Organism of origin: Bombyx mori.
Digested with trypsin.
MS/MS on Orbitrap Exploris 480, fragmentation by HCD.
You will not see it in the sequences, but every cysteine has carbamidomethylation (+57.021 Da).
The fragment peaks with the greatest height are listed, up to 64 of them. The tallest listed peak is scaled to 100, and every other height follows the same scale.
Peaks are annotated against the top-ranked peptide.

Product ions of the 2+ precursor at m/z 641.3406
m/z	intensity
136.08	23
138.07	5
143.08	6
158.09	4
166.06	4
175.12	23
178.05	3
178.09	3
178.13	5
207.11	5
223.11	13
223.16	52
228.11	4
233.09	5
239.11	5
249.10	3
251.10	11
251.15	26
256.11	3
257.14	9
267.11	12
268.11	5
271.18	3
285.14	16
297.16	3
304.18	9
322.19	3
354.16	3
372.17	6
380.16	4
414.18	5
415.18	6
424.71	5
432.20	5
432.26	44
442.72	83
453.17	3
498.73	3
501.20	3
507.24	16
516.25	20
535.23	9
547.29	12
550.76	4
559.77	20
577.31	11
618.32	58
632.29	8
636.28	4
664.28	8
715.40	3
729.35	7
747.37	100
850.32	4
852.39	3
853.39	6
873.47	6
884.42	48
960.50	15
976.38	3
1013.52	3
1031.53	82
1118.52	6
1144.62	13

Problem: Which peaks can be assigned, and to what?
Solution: 175.12: y(1), 432.20: y(3), 715.40: y(6), 873.47: y(8), 960.50: y(9), 1031.53: y(10), 1144.62: y(11), 251.15: b(2), 322.19: b(3), 158.09: y(1)-NH3, 415.18: y(3)-NH3, 1013.52: y(10)-H2O, 304.18: b(3)-H2O, 223.16: a(2)

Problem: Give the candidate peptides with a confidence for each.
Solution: HIASGTALVPCR (99%)

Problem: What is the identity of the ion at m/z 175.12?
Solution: The ion at m/z 175.12 is y(1), corresponding to the last residue (R), charge 1+.

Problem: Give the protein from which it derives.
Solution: ATP-citrate synthase (A0A8R2R5N8), residues 18 to 29.